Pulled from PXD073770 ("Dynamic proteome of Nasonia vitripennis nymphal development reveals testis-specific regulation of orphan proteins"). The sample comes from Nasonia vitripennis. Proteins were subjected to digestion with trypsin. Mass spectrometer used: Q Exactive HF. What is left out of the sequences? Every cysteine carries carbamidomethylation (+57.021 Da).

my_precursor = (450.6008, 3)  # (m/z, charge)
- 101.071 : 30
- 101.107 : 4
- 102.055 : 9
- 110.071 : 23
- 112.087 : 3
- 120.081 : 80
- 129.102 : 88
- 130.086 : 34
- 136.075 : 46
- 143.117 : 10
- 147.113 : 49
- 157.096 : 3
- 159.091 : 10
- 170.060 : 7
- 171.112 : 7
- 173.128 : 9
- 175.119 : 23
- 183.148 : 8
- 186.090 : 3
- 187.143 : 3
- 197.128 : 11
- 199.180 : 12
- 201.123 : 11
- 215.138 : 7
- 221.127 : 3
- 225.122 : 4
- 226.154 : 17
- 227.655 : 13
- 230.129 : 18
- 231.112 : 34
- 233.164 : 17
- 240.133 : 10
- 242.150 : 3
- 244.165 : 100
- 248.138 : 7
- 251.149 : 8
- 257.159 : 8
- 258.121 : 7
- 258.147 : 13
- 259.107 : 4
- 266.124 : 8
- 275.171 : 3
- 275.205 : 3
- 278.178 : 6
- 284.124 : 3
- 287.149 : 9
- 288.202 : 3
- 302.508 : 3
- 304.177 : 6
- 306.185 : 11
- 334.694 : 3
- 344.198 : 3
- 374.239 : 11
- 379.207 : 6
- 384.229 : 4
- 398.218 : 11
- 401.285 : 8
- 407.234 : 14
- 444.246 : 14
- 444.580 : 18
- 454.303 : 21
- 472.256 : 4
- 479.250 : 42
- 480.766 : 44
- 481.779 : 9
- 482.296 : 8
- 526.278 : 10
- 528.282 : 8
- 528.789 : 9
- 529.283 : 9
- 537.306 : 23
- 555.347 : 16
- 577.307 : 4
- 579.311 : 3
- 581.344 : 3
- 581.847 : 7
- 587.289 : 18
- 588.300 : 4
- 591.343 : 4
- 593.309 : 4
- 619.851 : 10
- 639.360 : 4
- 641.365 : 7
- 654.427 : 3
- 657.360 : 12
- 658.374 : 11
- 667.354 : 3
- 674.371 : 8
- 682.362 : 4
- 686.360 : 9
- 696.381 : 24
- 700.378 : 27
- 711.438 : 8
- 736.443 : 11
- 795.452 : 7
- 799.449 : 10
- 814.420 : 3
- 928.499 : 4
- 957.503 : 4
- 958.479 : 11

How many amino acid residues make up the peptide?
It contains 12 residues.

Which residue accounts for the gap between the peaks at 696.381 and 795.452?
It works out to 99.071, which fits valine (V) (residue mass 99.068).

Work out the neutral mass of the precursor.
1348.781 Da, calculated as (m/z − 1.00728) × 3.

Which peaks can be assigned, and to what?
Imm-Q 101.07, Imm-K 101.11, Imm-H 110.07, Imm-F 120.08, y1-H2O 129.10, y1-NH3 130.09, y1 147.11, y2-H2O 226.15, y4++ 227.66, a2 233.16, y2 244.17, y5++ 278.18, IHQ internal 379.21, b3 398.22, y4 454.30, b4 526.28, y5 555.35, b5 639.36, b6 696.38, y7 711.44, b7 795.45

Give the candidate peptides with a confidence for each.
FIHQLGVTPIPK (0.99)

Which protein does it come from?
NADP-dependent oxidoreductase domain-containing protein (A0A7M7QR65), residues 248 to 259.

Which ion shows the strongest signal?
The m/z 244.165 peak is y2, meaning the last 2 residues (PK), charge 1+.